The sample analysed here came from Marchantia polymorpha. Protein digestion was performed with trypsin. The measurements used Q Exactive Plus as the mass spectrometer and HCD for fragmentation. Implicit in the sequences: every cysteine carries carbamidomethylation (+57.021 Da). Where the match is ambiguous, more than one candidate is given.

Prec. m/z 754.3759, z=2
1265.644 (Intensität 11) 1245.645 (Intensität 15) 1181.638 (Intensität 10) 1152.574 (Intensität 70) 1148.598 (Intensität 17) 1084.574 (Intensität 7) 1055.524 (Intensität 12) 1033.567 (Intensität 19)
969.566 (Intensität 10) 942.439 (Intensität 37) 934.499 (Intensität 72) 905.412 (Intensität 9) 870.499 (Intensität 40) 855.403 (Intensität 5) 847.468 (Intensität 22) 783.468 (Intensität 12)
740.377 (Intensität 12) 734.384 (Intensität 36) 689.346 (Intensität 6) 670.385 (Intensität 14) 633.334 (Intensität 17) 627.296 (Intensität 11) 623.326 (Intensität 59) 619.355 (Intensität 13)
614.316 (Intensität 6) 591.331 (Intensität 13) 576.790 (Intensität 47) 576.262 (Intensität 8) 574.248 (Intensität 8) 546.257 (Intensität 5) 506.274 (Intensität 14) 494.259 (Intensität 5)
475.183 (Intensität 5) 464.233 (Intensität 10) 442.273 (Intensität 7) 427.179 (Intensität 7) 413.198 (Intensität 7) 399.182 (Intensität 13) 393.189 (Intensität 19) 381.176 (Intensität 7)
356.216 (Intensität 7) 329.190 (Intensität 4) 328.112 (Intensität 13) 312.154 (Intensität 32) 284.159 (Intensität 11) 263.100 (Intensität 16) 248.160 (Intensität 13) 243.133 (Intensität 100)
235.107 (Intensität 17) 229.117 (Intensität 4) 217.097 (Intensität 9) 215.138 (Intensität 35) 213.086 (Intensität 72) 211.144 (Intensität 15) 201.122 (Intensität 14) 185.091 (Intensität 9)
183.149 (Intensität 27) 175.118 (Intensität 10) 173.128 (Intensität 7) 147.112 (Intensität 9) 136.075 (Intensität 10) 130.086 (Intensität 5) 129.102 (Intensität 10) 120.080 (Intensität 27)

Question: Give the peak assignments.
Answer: 175.118 (y1 +R), 393.189 (y3 +AM[Oxidation]), 506.274 (y4 +I), 619.355 (y5 +I), 734.384 (y6 +D), 847.468 (y7 +L), 934.499 (y8 +S), 1033.567 (y9 +V), 1148.598 (y10 +D), 1245.645 (y11 +P), 623.326 (y11(2+)), 263.100 (b2 +FD), 475.183 (b4 +PD), 574.248 (b5 +V), 329.190 (y3-64), 442.273 (y4-64), 670.385 (y6-64), 783.468 (y7-64), 870.499 (y8-64), 969.566 (y9-64), 591.331 (y11-64(2+)), 614.316 (y11-18(2+)), 235.107 (a2), 546.257 (a5), 312.154 (int. PDV), 328.112 (int. DPD), 399.182 (int. PDVS), 427.179 (int. DPDV), 627.296 (int. PDVSLD), 120.080 (imm. F)

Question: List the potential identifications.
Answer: {"FDPDVSLDIIAM[Oxidation]R": "99%"}

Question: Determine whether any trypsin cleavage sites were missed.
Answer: No site was missed.

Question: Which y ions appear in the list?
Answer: y1, y3, y4, y5, y6, y7, y8, y9, y10 and y11.